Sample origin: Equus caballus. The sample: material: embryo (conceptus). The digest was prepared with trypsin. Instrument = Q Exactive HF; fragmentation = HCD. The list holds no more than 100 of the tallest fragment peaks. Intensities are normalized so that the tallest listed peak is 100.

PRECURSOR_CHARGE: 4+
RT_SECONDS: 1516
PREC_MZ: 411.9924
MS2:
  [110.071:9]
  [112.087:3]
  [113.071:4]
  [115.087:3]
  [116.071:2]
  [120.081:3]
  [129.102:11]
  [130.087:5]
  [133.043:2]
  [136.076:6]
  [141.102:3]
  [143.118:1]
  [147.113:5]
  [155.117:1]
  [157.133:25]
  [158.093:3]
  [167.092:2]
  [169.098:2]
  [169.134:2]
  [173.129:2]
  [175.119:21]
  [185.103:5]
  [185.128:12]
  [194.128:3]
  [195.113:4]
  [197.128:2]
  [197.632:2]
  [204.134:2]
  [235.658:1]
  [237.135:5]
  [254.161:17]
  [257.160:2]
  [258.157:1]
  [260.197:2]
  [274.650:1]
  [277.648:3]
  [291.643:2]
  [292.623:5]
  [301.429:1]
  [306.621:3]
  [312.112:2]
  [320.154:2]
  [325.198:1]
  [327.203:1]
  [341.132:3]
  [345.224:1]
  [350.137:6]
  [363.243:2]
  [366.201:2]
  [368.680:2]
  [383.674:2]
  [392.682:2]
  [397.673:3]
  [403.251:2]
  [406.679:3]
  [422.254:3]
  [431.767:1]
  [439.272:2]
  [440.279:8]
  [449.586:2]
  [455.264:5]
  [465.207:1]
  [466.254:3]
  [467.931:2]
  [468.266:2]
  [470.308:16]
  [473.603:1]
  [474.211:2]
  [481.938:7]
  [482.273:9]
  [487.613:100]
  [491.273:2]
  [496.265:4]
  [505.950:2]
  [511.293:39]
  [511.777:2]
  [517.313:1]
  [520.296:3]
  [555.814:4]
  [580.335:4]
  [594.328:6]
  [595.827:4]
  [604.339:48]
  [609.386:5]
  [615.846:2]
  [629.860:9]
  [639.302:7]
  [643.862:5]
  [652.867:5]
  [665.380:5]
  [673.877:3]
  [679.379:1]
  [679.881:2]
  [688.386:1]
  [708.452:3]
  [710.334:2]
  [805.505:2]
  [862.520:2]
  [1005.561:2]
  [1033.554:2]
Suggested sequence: IAPRPAC[Carbamidomethyl]GPVRPVVR - 99%
Mods: carbamidomethylation on C7; Intensity explained: 63%; Backbone bonds with an ion: 10 of 14; Source protein: 60S ribosomal protein L13 (RPL13, F6ZX61); Residues: 46-60
What each peak is:
  112.087 R-NH3 immonium
  133.043 C(cam) immonium
  141.102 internal AP-CO
  157.133 a2
  158.093 y1-NH3
  169.098 internal AP
  169.134 internal PV-CO
  175.119 y1
  185.128 b2
  197.128 internal PV
  235.658 y4^2
  254.161 internal PR
  257.160 y2-NH3
  325.198 internal APR
  363.243 y6^2
  422.254 internal APRP
  431.767 y8-NH3^2
  440.279 y8^2
  455.264 y12^3
  470.308 y4
  487.613 y13^3
  511.293 y14^3
  511.777 y9-NH3^2
  520.296 y9^2
  555.814 y10^2
  595.827 y11-NH3^2
  604.339 y11^2
  609.386 y5-NH3
  639.302 internal PRPAC[Carbamidomethyl]G
  673.877 y12-NH3^2
  708.452 y6-NH3
  805.505 y7-NH3
  862.520 y8-NH3